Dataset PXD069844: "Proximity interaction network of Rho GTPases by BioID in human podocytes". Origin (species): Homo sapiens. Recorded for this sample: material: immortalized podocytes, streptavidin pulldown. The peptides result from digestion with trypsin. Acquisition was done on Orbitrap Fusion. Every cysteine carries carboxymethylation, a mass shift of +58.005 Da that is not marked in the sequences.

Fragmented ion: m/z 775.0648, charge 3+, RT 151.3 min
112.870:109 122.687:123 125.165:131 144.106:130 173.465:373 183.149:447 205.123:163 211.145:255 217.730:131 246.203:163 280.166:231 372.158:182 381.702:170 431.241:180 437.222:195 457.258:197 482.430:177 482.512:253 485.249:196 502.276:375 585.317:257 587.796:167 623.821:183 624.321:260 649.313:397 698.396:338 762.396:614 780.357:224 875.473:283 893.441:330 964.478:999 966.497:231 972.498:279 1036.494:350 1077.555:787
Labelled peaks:
- 964.478: b9
- 1077.555: b10
- 762.396: y6
- 183.149: internal LP-CO
- 649.313: y5
- 502.276: y4
- 1036.494: y8
- 698.396: y6-CH4SO
- 893.441: b8
- 875.473: y7
- 972.498: y8-CH4SO
- 624.321: y10²⁺+i
- 585.317: y5-CH4SO
- 211.145: internal LP
- 780.357: b7
- 485.249: y4-NH3
- 623.821: y10²⁺
- 431.241: y3
- 381.702: y6²⁺
Best candidate: DALLDHDLALPLCLLM[Oxidation]AQQR (confidence 0.99)
Modified residues: oxidation on M16 | Calculated mass: 2322.1712 Da | Precursor mass error: +0.6 ppm | Share of listed intensity explained: 70% | Backbone bonds with an ion: 10 of 19 | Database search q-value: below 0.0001 | Protein: THO complex subunit 2 (THOC2, Q8NI27) | Protein positions: 731-750 | Species: Homo sapiens